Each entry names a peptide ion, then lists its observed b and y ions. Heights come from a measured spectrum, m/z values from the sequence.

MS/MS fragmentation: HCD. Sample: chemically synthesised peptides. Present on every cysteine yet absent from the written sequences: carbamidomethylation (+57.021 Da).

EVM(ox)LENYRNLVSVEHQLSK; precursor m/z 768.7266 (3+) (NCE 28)
```text
147.113 <0.12> = y1+
229.118 <0.16> = b2+
234.145 <0.12> = y2+
347.229 <0.05> = y3+
376.154 <0.20> = b3+
420.732 <0.03> = y7++
464.248 <0.23> = y8++
475.287 <0.05> = y4+
489.238 <0.03> = b4+
513.783 <0.12> = y9++
583.269 <0.05> = b9++
612.346 <0.19> = y5+
639.811 <0.10> = b10++
705.397 <0.10> = y12++
741.389 <0.54> = y6+
786.928 <0.15> = y13++
840.457 <0.13> = y7+
843.950 <0.39> = y14++
908.471 <0.64> = y15++
927.489 <1.00> = y8+
965.013 <0.60> = y16++
1026.558 <0.32> = y9+
1038.531 <0.57> = y17++
```

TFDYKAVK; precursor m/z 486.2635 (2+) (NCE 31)
```text
147.113 <0.16> = y1+
246.181 <0.04> = y2+
249.123 <0.19> = b2+
304.692 <0.02> = y5++
317.218 <0.14> = y3+
362.205 <0.05> = y6++
364.150 <0.12> = b3+
435.740 <0.26> = y7++
445.313 <0.08> = y4+
527.214 <0.01> = b4+
608.377 <0.26> = y5+
655.309 <0.01> = b5+
723.404 <1.00> = y6+
726.346 <0.08> = b6+
825.414 <0.04> = b7+
870.472 <0.15> = y7+
```

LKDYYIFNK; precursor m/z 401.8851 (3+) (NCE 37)
```text
147.113 <0.44> = y1+
204.616 <0.01> = y3++
242.186 <0.13> = b2+
260.642 <0.01> = b4++
261.156 <1.00> = y2+
261.158 <1.00> = y4++
357.213 <0.22> = b3+
408.224 <0.76> = y3+
424.221 <0.01> = y6++
520.277 <0.14> = b4+
521.308 <0.19> = y4+
683.340 <0.04> = b5+
```